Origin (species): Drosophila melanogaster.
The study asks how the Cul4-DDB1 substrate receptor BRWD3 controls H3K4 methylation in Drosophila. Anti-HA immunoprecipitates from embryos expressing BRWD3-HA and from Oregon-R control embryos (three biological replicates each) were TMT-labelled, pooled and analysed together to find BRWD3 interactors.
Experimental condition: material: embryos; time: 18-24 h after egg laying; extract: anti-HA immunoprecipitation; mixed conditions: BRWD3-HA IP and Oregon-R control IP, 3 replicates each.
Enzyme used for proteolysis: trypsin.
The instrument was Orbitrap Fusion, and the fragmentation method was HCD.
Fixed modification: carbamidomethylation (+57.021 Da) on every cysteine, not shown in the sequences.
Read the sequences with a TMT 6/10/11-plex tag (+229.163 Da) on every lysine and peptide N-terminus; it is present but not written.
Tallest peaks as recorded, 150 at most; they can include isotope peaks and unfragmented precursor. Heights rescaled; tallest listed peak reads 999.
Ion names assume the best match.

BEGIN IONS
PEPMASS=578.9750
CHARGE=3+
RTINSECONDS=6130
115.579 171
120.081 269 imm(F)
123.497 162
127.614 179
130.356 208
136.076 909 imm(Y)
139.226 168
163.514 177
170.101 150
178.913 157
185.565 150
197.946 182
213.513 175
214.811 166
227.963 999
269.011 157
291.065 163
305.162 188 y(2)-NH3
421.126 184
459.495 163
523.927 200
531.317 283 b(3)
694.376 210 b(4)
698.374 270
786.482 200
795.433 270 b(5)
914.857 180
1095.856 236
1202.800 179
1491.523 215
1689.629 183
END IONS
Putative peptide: LGMYTYLNDLFR
Reliability: 0.90
Modifications: only the fixed ones
Molecular formula: C78[13C]4H124N17[15N]O21S
Calculated monoisotopic mass: 1733.9014 Da
Intensity explained: 28%
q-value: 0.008
From protein: Mitochondrial 2-oxoglutarate/malate carrier protein (Dmel\CG1907, Q9VAJ9)